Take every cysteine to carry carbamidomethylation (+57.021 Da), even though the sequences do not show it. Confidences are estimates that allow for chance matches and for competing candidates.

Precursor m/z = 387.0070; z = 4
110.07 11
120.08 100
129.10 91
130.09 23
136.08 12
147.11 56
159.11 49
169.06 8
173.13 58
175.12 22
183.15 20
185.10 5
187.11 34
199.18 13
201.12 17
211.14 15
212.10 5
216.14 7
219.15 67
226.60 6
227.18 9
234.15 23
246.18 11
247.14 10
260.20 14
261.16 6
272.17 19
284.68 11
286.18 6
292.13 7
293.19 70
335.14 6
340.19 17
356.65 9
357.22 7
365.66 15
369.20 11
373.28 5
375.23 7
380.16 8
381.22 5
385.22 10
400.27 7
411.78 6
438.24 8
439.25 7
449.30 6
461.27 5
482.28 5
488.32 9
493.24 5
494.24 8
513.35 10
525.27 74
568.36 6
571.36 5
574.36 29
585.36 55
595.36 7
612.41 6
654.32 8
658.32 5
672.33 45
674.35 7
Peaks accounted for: y1 +R (175.12), y2 +P (272.17), y3 +K (400.27), y4 +I (513.35), y7++ +PLV (411.78), b3 +RVE (385.22), b4 +P (482.28), b5 +L (595.36), b2-NH3++ (120.08)
Best hit: RVEPLKPLVIKPR (0.99)
Elemental formula: C72H129N21O16; Error: +4.1 ppm; Explained intensity: 15%; Bond coverage: 8 of 12; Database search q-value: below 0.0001; Measured neutral mass: 1543.999 Da; Stretches of unproven order: R1-E3, P7-V9

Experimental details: The analysed material came from Arabidopsis thaliana. Experimental condition: strain: Col-0; genotype: wild type; treatment: 15N metabolic labelling. Protein cleavage by trypsin. Mass spectrometer: Orbitrap Exploris 240. Fragmentation method: HCD.